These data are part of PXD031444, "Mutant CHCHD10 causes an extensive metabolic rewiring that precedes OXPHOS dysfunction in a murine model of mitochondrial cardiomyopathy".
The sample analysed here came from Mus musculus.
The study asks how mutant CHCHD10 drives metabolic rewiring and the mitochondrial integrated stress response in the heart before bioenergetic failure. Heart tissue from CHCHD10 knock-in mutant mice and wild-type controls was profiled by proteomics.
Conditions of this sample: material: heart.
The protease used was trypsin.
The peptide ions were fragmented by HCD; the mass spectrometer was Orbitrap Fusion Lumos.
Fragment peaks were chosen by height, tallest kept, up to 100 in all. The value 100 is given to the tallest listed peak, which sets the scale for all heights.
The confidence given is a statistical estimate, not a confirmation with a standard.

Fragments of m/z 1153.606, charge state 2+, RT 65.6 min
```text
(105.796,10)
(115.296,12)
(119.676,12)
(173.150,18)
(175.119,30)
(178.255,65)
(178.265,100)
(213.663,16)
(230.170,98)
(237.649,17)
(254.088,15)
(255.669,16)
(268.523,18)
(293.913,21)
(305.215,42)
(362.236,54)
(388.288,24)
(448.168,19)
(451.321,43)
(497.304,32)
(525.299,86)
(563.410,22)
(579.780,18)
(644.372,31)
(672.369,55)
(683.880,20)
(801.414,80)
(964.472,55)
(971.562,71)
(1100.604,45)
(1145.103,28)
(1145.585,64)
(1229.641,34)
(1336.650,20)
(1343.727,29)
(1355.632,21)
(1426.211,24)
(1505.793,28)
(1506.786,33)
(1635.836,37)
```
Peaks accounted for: y1 175.119, cleaved tag 305.215, b1 362.236, a2 497.304, b2 525.299, a3 644.372, b3 672.369, b4 801.414, b5 964.472, y5 971.562, y6 1100.604, y7 1229.641, y9 1505.793, y9 M+1 1506.786
Proposed peptide: (tmtpro)-GYFEYIEENK(tmtpro)YSR
Certainty: 99%
Alternatives: none found
Mods: a TMTpro tag on the N-terminus and a TMTpro tag on K10 | Theoretical neutral mass: 2305.1876 Da | Backbone bonds with an ion: 9 of 12 | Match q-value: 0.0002 | Protein match: Heterogeneous nuclear ribonucleoprotein U (Hnrnpu, Q8VEK3) | Position in protein: 232-244 | Taxon: Mus musculus | Precursor neutral mass: 2305.197 Da | Residues the ladder does not order: N9-S12